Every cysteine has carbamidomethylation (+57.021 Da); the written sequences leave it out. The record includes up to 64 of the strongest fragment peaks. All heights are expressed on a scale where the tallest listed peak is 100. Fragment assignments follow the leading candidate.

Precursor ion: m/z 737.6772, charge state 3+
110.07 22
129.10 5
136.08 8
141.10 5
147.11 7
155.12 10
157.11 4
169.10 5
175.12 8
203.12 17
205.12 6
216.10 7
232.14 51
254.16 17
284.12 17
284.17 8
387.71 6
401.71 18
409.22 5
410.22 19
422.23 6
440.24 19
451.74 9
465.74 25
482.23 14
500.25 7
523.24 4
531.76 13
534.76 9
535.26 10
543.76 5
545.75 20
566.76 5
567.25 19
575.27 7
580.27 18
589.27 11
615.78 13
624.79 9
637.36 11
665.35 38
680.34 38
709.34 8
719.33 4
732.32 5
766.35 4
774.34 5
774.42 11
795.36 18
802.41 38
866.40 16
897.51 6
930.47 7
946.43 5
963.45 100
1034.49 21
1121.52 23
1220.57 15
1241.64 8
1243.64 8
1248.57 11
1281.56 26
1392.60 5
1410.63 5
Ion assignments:
175.12 y1
232.14 y2
567.25 y5
680.34 y6
795.36 y7
866.40 y8
963.45 y9
482.23 y9²⁺
1034.49 y10
1121.52 y11
1281.56 y12
254.16 b2
440.24 b3
665.35 b5
802.41 b6
401.71 b6²⁺
930.47 b7
465.74 b7²⁺
545.75 b8²⁺
589.27 b9²⁺
1248.57 b10
624.79 b10²⁺
766.35 b13²⁺
157.11 y1-H2O
946.43 y9-NH3
422.23 b3-H2O
580.27 b9-H2O²⁺
615.78 b10-H2O²⁺
637.36 a5
774.42 a6
1220.57 a10
141.10 int(AP-CO)
169.10 int(AP)
284.12 int(PAD)
110.07 imm(H)
136.08 imm(Y)
Interpretation: RPWPQHQCSAPADLGYDGR (0.99)
Formula: C95H139N31O29S
Monoisotopic mass: 2210.0076 Da
Error: +1.0 ppm
Matched intensity: 76%
Organism: Homo sapiens
Measured neutral mass: 2210.010 Da
Stretches of unproven order: R1-P2, P4-Q5, G15-D17

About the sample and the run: Source species: Homo sapiens. The sample: clinical group: histologically normal; time: adult; material: frontal cortex; extract: basic reversed-phase peptide fractionation; method: basic reversed-phase fractionation, LTQ Orbitrap Elite; fraction: 04. The protein sample was treated with trypsin for digestion. These are HCD spectra.